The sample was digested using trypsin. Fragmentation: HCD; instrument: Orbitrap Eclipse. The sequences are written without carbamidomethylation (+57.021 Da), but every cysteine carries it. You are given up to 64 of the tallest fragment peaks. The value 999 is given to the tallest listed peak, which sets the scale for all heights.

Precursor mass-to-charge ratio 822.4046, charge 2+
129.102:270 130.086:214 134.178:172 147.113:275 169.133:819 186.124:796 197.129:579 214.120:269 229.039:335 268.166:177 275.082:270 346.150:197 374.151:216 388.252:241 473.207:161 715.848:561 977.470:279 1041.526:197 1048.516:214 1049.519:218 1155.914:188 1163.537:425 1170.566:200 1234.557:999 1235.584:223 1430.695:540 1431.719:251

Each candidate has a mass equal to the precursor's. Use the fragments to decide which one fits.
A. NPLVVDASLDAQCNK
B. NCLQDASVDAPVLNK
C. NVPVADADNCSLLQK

Candidate C. In terms of matched b and y ions, the counts are 1 for A, 2 for B and 9 for C.

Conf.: very strong
Fragment assignments:
y1-H2O+ 129.102
y1-NH3+ 130.086
y1+ 147.113
int VP-CO 169.133
a2+ 186.124
int VP 197.129
b2+ 214.120
int PVA 268.166
int NC 275.082
y3+ 388.252
y13++ 715.848
y8+ 977.470
y9+ 1048.516
y9+ 13C 1049.519
y10+ 1163.537
y11+ 1234.557
y13+ 1430.695